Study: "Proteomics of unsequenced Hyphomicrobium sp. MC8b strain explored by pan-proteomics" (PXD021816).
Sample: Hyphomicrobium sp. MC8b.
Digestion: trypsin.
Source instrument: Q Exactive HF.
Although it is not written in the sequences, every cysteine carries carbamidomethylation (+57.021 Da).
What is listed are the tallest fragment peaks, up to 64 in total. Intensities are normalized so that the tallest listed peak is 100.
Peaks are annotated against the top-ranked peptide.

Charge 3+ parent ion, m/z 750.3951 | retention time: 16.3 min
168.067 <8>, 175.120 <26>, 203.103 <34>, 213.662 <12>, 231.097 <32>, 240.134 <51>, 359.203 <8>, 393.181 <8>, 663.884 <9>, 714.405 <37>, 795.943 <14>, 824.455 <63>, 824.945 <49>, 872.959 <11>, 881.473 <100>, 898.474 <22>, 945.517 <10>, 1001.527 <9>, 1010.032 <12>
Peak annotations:
- 175.12: y_1+
- 203.10: a_2+
- 231.10: b_2+
- 359.20: y_3+
- 663.88: y_13++
- 714.41: y_14++
- 795.94: y_15++
- 824.46: y_16++
- 872.96: y_17-NH3++
- 881.47: y_17++
- 898.47: y_9-NH3+
- 945.52: y_18++
- 1001.53: y_19-NH3++
- 1010.03: y_19++
Sequence: TEEKNGYTAIQVGGGTRKPSR
Certainty: 0.90
Formula: C94H157N31O33
Bond coverage: 9 of 20
Neutral mass: 2248.163 Da
Order not shown by the fragments: T1-E2, A9-K18, P19-S20